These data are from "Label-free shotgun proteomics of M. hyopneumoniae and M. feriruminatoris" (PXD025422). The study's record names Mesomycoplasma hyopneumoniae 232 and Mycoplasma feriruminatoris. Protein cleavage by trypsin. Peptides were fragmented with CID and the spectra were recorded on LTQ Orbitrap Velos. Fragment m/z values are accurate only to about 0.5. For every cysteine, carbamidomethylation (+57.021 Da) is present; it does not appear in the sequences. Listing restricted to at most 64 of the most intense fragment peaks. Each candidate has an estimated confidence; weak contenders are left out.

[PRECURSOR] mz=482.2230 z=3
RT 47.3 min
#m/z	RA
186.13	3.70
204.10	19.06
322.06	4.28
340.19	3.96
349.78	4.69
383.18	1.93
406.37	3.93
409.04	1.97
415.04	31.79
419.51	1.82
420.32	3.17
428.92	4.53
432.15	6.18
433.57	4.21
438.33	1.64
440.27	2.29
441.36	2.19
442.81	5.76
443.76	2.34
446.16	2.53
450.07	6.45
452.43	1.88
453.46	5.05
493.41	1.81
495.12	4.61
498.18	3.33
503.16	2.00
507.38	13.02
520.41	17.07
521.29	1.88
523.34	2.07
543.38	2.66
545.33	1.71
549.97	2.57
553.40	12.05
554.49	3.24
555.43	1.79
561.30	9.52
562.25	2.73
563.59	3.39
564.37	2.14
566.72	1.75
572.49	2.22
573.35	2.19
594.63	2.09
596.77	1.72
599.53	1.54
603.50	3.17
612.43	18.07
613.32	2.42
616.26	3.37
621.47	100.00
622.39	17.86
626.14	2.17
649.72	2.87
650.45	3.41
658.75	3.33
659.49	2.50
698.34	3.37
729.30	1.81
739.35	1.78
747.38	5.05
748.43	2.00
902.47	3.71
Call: SDHYLMHEIDGK (confidence 0.99)
Modifications: none; Explained intensity: 61%; Cleavages seen: 6 of 11; Protein match: nicotinate phosphoribosyltransferase (mhp408, Q600P7); Location: 129-140; Precursor neutral mass: 1443.647 Da
Peaks accounted for:
204.10: y2
340.19: b3
349.78: y6^2
415.04: y10^3 or y7^2
432.15: y4
442.81: b7^2
507.38: b8^2
543.38: y5-H2O
553.40: y9^2
561.30: y5
562.25: y5 M+1
612.43: b10-H2O^2
616.26: b5
621.47: b10^2
698.34: y6
747.38: b6
748.43: b6 M+1